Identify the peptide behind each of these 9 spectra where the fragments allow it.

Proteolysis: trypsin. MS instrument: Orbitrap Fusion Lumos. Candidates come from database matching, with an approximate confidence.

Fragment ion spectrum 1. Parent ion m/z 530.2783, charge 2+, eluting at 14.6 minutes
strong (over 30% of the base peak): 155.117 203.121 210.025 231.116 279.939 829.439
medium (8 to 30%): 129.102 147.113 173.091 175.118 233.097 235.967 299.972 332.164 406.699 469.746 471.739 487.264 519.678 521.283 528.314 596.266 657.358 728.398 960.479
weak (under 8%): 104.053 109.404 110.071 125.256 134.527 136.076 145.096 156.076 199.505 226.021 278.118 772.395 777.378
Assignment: VMTAEGPQVK
P(correct): 99%
Peak labels:
mz,ion
104.053,immonium M
129.102,y1-H2O
145.096,internal-TA-CO
147.113,y1
173.091,internal-TA
203.121,a2
231.116,b2
233.097,internal-MT
332.164,b3
471.739,y9-H2O 2+
528.314,y5
657.358,y6
728.398,y7
829.439,y8
960.479,y9

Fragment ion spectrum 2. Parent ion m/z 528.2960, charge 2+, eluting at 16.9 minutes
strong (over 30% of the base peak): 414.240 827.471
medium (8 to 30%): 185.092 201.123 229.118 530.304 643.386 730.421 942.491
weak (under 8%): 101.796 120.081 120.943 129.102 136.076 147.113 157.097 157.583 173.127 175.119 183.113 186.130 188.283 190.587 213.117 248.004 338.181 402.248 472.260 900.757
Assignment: LDPSILANGR
P(correct): 99%
Peak labels:
mz,ion
157.097,internal-PS-CO
175.119,y1
185.092,internal-PS
201.123,a2
229.118,b2
414.240,y8 2+
530.304,y5
643.386,y6
730.421,y7
827.471,y8
942.491,y9

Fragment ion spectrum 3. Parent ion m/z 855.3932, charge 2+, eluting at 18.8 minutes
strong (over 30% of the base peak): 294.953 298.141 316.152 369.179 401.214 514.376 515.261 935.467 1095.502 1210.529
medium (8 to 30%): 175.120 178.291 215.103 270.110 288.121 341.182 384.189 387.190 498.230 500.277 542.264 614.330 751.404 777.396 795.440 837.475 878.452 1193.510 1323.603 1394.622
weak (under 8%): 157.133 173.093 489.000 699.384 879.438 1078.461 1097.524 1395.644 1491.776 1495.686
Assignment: VDTAIDC(cam)GTYVNPER
P(correct): 99%
Peak labels:
mz,ion
173.093,internal-TA
175.120,y1
215.103,b2
270.110,internal-DTA-H2O
288.121,internal-DTA
298.141,b3-H2O
316.152,b3
369.179,b4-H2O
384.189,y3-NH3
387.190,b4
401.214,y3
498.230,y4-NH3
500.277,b5
515.261,y4
614.330,y5
777.396,y6
878.452,y7
935.467,y8
1078.461,b10-H2O
1095.502,y9
1193.510,y10-NH3
1210.529,y10
1323.603,y11
1394.622,y12
1495.686,y13

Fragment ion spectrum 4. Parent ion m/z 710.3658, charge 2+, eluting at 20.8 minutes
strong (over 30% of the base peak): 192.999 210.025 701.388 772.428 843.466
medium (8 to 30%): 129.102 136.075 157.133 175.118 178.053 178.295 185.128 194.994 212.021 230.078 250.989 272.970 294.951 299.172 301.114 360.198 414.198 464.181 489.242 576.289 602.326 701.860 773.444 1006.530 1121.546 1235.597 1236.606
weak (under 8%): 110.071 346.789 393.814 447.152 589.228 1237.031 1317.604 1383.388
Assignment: IANDYAAVIEGQR
P(correct): 99%
Peak labels:
mz,ion
136.075,immonium Y
157.133,a2
175.118,y1
185.128,b2
230.078,internal-ND
299.172,b3
301.114,internal-AND
360.198,y3
414.198,b4
489.242,y4
602.326,y5
701.388,y6
772.428,y7
843.466,y8
1006.530,y9
1121.546,y10
1235.597,y11
1236.606,y11 13C

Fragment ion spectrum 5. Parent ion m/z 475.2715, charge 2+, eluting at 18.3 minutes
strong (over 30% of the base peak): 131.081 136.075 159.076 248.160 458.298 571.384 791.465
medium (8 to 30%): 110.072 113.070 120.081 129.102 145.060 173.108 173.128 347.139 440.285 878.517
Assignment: ASGYLPITK
P(correct): 90%
Peak labels:
mz,ion
129.102,y1-H2O
131.081,a2
136.075,immonium Y
145.060,internal-SG
159.076,b2
248.160,y2
440.285,y4-H2O
458.298,y4
571.384,y5
791.465,y7

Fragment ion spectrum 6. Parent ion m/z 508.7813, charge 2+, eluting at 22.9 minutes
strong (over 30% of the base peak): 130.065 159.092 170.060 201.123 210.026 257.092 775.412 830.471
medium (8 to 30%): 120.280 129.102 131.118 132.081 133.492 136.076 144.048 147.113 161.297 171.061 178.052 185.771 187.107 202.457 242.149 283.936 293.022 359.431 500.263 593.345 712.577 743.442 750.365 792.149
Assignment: no confident match

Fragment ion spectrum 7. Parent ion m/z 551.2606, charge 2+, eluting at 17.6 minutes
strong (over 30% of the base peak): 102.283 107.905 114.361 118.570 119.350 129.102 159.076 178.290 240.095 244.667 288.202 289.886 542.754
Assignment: no reliable match

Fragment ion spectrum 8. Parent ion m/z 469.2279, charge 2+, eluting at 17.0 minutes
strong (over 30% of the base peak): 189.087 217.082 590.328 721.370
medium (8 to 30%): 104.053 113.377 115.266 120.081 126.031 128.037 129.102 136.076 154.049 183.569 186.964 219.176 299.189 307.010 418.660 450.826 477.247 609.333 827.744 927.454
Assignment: SEMLGAMAK
P(correct): 80%
Close rivals: other - 20%
Peak labels:
mz,ion
104.053,immonium M
129.102,y1-H2O
189.087,a2
217.082,b2
477.247,y5
590.328,y6
721.370,y7

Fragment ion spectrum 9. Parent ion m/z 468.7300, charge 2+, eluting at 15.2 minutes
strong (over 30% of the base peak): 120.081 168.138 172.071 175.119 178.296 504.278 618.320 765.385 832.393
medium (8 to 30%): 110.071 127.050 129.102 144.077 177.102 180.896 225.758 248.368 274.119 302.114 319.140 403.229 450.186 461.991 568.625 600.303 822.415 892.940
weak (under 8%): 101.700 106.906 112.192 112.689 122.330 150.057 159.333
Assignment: NGFNTIDR
P(correct): 95%
Peak labels:
mz,ion
120.081,immonium F
144.077,a2
172.071,b2
175.119,y1
302.114,b3-NH3
319.140,b3
403.229,y3
504.278,y4
600.303,y5-H2O
618.320,y5
765.385,y6
822.415,y7